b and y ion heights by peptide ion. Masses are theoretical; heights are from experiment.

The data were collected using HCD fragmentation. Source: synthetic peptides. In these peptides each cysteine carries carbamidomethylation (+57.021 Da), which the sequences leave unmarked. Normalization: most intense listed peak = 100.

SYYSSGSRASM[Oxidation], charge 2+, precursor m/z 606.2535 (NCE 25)
1046.454:9 = b10
961.404:84 = y9
959.422:6 = b9
888.385:5 = b8
798.341:100 = y8
711.309:57 = y7
624.277:36 = y6
588.230:6 = b5
567.255:9 = y5
562.737:3 = y10^2+
501.198:9 = b4
481.206:39 = y9^2+
480.223:3 = y4
414.166:25 = b3
356.158:3 = y7^2+
324.122:4 = y3
253.085:7 = y2
251.103:67 = b2
166.053:14 = y1

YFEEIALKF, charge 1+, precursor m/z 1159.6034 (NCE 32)
866.429:10 = b7
849.472:7 = y7
753.345:54 = b6
682.308:32 = b5
591.386:14 = y5
569.224:100 = b4
478.302:28 = y4
440.182:50 = b3
407.265:11 = y3
311.139:47 = b2
294.181:38 = y2

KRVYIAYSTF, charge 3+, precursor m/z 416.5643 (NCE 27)
981.552:4 = b8
894.520:9 = b7
731.456:22 = b6
660.419:8 = b5
547.335:4 = b4
541.803:3 = b9^2+
491.279:7 = b8^2+
447.763:10 = b7^2+
366.232:7 = b6^2+
330.713:3 = b5^2+
267.134:9 = y2
166.086:100 = y1

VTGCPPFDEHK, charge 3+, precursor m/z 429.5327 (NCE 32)
869.415:100 = y7
772.362:44 = y6
675.310:14 = y5
528.241:12 = y4
515.228:7 = b5
435.211:49 = y7^2+
418.175:7 = b4
413.214:7 = y3
386.685:11 = y6^2+
284.172:15 = y2
201.123:12 = b2
147.113:7 = y1

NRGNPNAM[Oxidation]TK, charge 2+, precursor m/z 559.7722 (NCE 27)
972.432:40 = b9
871.384:100 = b8
848.393:50 = y8
724.349:70 = b7
677.329:60 = y6
653.311:30 = b6
486.719:20 = b9^2+
466.233:20 = y4
442.216:70 = b4
436.196:30 = b8^2+
395.196:30 = y3
362.678:40 = b7^2+
327.159:30 = b6^2+
271.151:50 = b2
248.160:80 = y2
147.113:100 = y1

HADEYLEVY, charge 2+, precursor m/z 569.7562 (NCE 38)
957.431:2 = b8
858.363:45 = b7
729.320:61 = b6
616.236:100 = b5
453.173:60 = b4
324.130:27 = b3
281.150:25 = y2
209.103:43 = b2
182.081:88 = y1

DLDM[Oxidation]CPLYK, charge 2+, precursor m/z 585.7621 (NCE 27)
1024.411:3 = b8
942.406:100 = y7
861.348:4 = b7
827.379:30 = y6
748.264:1 = b6
680.344:37 = y5
651.211:5 = b5
528.249:11 = y8^2+
520.313:38 = y4
491.181:7 = b4
471.707:30 = y7^2+
423.260:4 = y3
414.193:6 = y6^2+
344.145:18 = b3
310.176:26 = y2
229.118:35 = b2
147.113:25 = y1

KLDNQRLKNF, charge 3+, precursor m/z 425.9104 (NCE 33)
1034.538:30 = y8
919.511:30 = y7
868.500:90 = b7
805.468:10 = y6
755.416:97 = b6
677.409:17 = y5
599.315:17 = b5
574.315:60 = y9^2+
555.823:13 = b9^2+
521.308:7 = y4
517.773:47 = y8^2+
498.801:47 = b8^2+
460.259:27 = y7^2+
434.754:30 = b7^2+
408.224:27 = y3
378.212:27 = b6^2+
357.213:20 = b3
339.208:10 = y5^2+
280.129:40 = y2
261.158:7 = y4^2+
242.186:20 = b2
166.086:100 = y1

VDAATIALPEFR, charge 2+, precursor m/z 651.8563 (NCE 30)
1203.637:4 = y11
1088.610:9 = y10
1017.573:13 = y9
946.536:50 = y8
845.488:46 = y7
732.404:100 = y6
661.367:39 = y5
642.346:4 = b7
571.309:4 = b6
548.283:64 = y4
458.225:7 = b5
451.230:1 = y3
357.177:11 = b4
322.187:16 = y2
286.140:42 = b3
215.103:28 = b2
175.119:5 = y1

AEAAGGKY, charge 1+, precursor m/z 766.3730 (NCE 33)
695.336:8 = y7
585.299:18 = b7
566.293:69 = y6
495.256:55 = y5
457.204:19 = b6
424.219:84 = y4
400.183:14 = b5
367.198:40 = y3
343.161:17 = b4
310.176:66 = y2
272.124:100 = b3
201.087:56 = b2

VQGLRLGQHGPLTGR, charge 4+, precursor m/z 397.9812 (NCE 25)
852.505:2 = b8
737.405:2 = y7
681.392:3 = y13^2+
600.346:17 = y6
596.339:1 = y11^2+
543.325:18 = y5
523.796:2 = b10^2+
518.288:1 = y10^2+
497.283:85 = y14^3+
495.286:2 = b9^2+
454.597:100 = y13^3+
446.272:6 = y4
369.206:6 = y7^2+
349.533:2 = b10^3+
333.188:5 = y3
330.526:1 = b9^3+
300.677:4 = y6^2+
272.166:6 = y5^2+
228.134:7 = b2
175.119:1 = y1

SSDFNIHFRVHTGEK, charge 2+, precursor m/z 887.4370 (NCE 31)
1340.649:30 = b11
1337.707:10 = y11
1223.664:20 = y10
1203.591:20 = b10
1110.580:100 = y9
1104.522:20 = b9
973.521:60 = y8
948.421:20 = b8
826.453:30 = y7
814.384:70 = b14^2+
801.353:20 = b7
800.405:30 = y13^2+
749.863:20 = b13^2+
742.891:80 = y12^2+
721.352:20 = b12^2+
670.828:20 = b11^2+
670.352:20 = y6
669.357:20 = y11^2+
664.294:30 = b6
612.336:20 = y10^2+
571.283:30 = y5
555.794:20 = y9^2+
551.210:20 = b5
434.225:70 = y4
333.177:30 = y3
290.098:30 = b3
147.113:20 = y1